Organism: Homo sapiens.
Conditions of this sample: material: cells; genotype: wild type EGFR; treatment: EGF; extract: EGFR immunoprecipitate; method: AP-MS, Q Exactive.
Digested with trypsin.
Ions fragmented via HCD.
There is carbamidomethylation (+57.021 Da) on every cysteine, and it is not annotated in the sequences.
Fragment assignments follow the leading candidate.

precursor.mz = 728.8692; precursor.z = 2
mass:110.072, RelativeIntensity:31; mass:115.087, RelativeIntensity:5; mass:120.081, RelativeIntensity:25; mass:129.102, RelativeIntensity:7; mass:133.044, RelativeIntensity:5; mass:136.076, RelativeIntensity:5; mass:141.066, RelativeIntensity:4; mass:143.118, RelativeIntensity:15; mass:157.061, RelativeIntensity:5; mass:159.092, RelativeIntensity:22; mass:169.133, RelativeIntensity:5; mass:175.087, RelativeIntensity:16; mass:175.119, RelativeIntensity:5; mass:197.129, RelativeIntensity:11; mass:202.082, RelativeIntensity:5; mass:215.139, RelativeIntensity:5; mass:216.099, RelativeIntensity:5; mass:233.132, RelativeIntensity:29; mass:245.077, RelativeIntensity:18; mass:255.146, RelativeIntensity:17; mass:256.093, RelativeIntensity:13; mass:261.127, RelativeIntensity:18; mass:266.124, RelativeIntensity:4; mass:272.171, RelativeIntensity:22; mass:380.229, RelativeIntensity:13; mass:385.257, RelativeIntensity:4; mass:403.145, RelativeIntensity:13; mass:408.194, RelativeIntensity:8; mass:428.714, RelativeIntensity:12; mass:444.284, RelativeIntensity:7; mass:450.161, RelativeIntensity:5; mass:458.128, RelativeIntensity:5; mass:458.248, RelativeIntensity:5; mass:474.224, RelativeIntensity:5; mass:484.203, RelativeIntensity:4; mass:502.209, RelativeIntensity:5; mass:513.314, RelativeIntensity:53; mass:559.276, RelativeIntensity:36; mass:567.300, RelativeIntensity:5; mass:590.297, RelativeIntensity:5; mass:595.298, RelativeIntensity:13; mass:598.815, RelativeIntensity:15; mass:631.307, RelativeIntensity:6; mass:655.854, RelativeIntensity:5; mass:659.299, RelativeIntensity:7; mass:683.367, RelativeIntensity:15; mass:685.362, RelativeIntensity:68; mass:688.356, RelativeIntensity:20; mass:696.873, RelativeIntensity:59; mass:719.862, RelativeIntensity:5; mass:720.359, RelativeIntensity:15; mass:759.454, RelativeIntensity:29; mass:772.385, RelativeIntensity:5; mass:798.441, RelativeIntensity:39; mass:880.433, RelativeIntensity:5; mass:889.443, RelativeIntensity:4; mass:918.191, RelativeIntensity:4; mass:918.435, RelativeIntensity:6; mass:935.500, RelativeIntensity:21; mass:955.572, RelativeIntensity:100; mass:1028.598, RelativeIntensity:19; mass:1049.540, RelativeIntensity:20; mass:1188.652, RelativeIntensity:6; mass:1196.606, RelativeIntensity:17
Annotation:
- H immonium, 110.072
- F immonium, 120.081
- y1, 175.119
- b2-CH4SO, 197.129
- a2, 233.132
- y2-NH3, 255.146
- b2, 261.127
- y2, 272.171
- y3, 385.257
- b3, 408.194
- y5, 513.314
- y11-NH3²⁺, 590.297
- b5-CH4SO, 595.298
- y11²⁺, 598.815
- b5, 659.299
- y7, 685.362
- parent-CH4SO²⁺, 696.873
- parent-H2O²⁺, 719.862
- parent-NH3²⁺, 720.359
- b6, 772.385
- y8, 798.441
- b8-CH4SO, 880.433
- y9, 935.500
- y10, 1049.540
- y11, 1196.606
Peptide candidates:
- M(+15.99)LFNHIGDGALPR (prob. 0.99)
Modifications: oxidation on M1
Monoisotopic mass: 1455.7293 Da
Precursor mass error: -3.7 ppm
Explained intensity: 53%
Cleavages seen: 9 of 12
Protein: Dedicator of cytokinesis protein 4 (DOCK4, Q8N1I0)
Location: 1737-1749
Species: Homo sapiens
Order not shown by the fragments: M1-L2, G7-D8, G9-A10